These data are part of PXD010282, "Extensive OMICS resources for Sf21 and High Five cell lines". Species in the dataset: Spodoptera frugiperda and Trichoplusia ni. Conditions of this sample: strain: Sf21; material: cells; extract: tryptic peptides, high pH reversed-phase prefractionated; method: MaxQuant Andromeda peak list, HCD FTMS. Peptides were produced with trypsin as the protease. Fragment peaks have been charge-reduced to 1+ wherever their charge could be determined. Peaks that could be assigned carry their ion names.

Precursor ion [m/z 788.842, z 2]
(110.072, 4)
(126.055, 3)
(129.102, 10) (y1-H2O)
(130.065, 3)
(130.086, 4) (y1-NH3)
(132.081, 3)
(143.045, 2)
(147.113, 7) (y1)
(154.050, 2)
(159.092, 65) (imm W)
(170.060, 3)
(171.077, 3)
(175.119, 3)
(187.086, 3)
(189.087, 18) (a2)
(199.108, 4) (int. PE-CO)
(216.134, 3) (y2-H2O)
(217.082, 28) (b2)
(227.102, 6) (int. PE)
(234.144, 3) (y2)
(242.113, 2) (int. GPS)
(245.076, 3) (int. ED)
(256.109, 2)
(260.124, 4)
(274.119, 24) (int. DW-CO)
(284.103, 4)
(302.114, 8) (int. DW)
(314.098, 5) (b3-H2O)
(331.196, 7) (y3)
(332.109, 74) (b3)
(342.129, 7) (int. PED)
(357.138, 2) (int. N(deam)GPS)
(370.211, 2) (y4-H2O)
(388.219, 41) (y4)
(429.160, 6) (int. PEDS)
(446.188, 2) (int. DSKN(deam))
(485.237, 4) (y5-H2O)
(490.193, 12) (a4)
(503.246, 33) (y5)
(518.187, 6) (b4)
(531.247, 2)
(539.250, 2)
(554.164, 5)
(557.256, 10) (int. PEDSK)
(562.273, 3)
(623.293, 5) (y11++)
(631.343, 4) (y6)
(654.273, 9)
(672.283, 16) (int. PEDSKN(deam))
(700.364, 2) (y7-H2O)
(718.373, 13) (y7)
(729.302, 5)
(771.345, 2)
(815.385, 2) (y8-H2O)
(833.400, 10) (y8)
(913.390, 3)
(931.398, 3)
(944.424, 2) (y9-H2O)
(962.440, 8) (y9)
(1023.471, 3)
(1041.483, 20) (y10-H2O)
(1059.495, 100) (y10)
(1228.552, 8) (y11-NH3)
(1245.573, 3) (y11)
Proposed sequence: SEDWPEDSKN(deam)GPSK, 99%
Modifications: deamidation on N10 | Molecular formula: C66H97N17O28 | Calculated monoisotopic mass: 1575.6689 Da | Matched intensity: 89% | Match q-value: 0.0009 | Order not shown by the fragments: S1-E2